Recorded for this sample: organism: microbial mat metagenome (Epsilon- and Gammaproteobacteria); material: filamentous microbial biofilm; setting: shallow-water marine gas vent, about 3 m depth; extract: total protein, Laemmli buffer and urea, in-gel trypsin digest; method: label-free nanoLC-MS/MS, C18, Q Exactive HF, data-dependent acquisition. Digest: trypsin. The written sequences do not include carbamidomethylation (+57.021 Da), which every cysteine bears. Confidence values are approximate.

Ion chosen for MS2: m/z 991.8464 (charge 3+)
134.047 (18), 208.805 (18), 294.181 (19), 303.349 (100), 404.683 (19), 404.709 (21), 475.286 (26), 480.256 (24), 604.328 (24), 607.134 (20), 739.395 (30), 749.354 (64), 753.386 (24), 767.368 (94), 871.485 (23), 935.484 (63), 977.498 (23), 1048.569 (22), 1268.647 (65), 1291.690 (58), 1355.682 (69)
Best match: unidentified